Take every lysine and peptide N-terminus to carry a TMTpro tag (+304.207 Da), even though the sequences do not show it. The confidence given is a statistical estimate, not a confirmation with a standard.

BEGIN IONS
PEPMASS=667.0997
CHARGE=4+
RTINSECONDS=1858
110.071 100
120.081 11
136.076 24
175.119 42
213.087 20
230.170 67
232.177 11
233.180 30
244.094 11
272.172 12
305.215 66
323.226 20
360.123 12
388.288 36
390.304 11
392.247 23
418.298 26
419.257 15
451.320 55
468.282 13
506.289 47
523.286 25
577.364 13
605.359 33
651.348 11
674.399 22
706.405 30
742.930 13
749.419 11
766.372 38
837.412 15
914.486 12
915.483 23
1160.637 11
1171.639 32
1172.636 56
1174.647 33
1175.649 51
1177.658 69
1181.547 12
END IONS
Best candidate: SMQDATQDHAVLEAERQK
Est. probability: 99%
Theoretical neutral mass: 2664.3787 Da
Error: -3.4 ppm
Share of listed intensity explained: 34%
Bond coverage: 9 of 17
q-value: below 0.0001
Source protein: Cingulin (CGN, Q9P2M7)
Position in protein: 532-549
Taxon: Homo sapiens
Neutral mass: 2664.370 Da
Order not shown by the fragments: T6-D8, A10-E13, A14-Q17
Matched peaks:
y1 451.320
y5^2 468.282
y9^2 674.399
y10^2 742.930
b1 392.247
b2 523.286
b3 651.348
b4 766.372
b5 837.412
b8 1181.547
imm. H 110.071
cleaved tag 305.215

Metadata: Taxonomy: Homo sapiens. Sample conditions: strain: LNCaP; material: nuclear lysate. The protease used was trypsin. Fragmentation: HCD; instrument: Orbitrap Exploris 480.